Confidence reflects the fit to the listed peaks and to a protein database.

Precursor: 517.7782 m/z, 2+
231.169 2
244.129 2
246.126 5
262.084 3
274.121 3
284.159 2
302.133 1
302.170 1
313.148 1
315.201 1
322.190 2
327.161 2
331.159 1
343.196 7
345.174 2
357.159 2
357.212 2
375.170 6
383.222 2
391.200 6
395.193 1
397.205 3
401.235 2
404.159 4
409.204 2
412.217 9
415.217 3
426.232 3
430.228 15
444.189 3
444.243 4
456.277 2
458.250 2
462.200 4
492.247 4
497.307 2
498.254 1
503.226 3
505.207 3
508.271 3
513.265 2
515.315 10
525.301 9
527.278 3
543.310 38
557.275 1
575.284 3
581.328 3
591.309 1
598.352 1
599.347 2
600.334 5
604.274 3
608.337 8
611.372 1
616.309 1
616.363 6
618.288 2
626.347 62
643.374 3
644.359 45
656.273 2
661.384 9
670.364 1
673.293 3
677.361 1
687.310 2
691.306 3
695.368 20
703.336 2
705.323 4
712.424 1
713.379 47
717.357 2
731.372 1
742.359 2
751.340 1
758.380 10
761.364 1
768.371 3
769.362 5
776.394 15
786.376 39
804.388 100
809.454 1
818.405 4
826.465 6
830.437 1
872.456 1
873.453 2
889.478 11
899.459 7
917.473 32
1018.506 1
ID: KDVSLTC(+57.02)LV
Confidence: confident
Elemental formula: C44H79N11O15S
Error: -5.7 ppm
Bonds covered: 7 of 8
Measured neutral mass: 1033.542 Da
Peptide ends: one end was not made by the enzyme
Order taken from the database: K1-D2
Matched peaks: 231.169 = y2 +LV; 391.200 = y3 +C(+57.02); 492.247 = y4 +T; 244.129 = b2 +KD; 343.196 = b3 +V; 430.228 = b4 +S; 543.310 = b5 +L; 644.359 = b6 +T; 804.388 = b7 +C(+57.02); 917.473 = b8 +L; 412.217 = b4-H2O; 525.301 = b5-H2O; 626.347 = b6-H2O; 786.376 = b7-H2O; 899.459 = b8-H2O; 315.201 = a3; 515.315 = a5; 616.363 = a6; 776.394 = a7; 889.478 = a8; 246.126 = internal C(+57.02)L-CO; 262.084 = internal TC(+57.02); 274.121 = internal C(+57.02)L; 284.159 = internal SLT-H2O; 302.133 = internal DVS; 302.170 = internal SLT; 357.159 = internal LTC(+57.02)-H2O; 375.170 = internal LTC(+57.02); 401.235 = internal VSLT; 415.217 = internal DVSL; 462.200 = internal SLTC(+57.02)

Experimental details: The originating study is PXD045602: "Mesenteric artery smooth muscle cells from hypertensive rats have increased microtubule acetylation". The sample was taken from Rattus norvegicus. Sample details: material: mesenteric artery; extract: anti-acetylated tubulin immunoprecipitation, trypsin and Glu-C digest. Proteolysis: trypsin. Data were collected on timsTOF Pro. Multiply charged fragments may be listed at their singly charged m/z, since the data were charge-deconvoluted.